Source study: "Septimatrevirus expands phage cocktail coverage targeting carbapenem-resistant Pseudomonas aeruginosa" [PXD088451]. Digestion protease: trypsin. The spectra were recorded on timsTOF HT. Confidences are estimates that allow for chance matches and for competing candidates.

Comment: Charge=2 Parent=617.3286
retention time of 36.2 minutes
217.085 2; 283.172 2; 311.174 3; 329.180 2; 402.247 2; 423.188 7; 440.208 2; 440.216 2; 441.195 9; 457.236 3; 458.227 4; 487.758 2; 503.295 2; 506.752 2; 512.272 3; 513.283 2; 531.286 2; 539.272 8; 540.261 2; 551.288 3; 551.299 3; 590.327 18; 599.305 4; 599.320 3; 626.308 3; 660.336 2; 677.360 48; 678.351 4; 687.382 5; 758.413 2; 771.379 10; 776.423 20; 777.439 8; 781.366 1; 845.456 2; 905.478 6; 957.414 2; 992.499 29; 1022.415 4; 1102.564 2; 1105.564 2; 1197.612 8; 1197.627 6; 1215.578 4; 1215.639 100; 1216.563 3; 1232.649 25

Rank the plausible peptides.
1) QLSEVSSTVQR, 99%

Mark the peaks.
b3-H2O = 311.174 | b3 = 329.180 | y3 = 402.247 | b4-H2O = 440.216 | b4-NH3 = 441.195 | b4 = 458.227 | y9-H2O++ = 487.758 | y4 = 503.295 | b5-H2O = 539.272 | b5-NH3 = 540.261 | y5 = 590.327 | b6-H2O = 626.308 | y6-NH3 = 660.336 | y6 = 677.360 | y7-H2O = 758.413 | y7 = 776.423 | y8 = 905.478 | y9 = 992.499 | y10 = 1105.564

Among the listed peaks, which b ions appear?
b3 and b4.

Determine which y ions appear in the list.
y3, y4, y5, y6, y7, y8, y9 and y10.

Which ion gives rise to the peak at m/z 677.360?
The peak at m/z 677.360 is the ion y6, which here means the last 6 residues (SSTVQR), charge 1+.